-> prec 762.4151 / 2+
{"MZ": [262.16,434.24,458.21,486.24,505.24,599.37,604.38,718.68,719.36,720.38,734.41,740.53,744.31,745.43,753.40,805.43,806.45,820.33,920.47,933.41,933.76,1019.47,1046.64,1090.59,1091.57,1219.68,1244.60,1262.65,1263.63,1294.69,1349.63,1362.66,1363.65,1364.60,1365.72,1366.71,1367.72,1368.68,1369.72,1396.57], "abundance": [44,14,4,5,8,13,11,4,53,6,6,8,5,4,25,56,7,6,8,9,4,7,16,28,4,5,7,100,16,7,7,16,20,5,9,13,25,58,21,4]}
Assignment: [TMTpro]-EAVDTLLTDSR
Estimated confidence: 99%
Other candidates: none close
Precursor error: -0.5 ppm
Matched intensity: 64%
Backbone bonds with an ion: 9 of 10
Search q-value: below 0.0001
From protein: methylmalonate-semialdehyde dehydrogenase (CoA acylating) (KY5_7614, A0A291QM61)
Organism: Streptomyces formicae
Precursor neutral mass: 1522.816 Da
Order taken from the database: T8-D9
Fragment annotation: 262.16 = y2, 434.24 = b1, 505.24 = b2, 604.38 = b3, 719.36 = b4, 720.38 = b4 M+1, 753.40 = parent-H2O²⁺, 805.43 = y7, 806.45 = y7 M+1, 820.33 = b5, 920.47 = y8, 933.41 = b6, 1019.47 = y9, 1046.64 = b7, 1090.59 = y10, 1091.57 = y10 M+1, 1244.60 = b9-H2O, 1262.65 = b9, 1263.63 = b9 M+1, 1349.63 = b10

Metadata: The sample was taken from Streptomyces formicae. Experimental condition: material: whole-cell biomass; medium: SFM agar; time: 5 days growth. Proteolytic enzyme: trypsin. The peptide ions were fragmented by CID; the mass spectrometer was Orbitrap Eclipse. Low-resolution MS/MS; allow 0.5 m/z on fragment masses.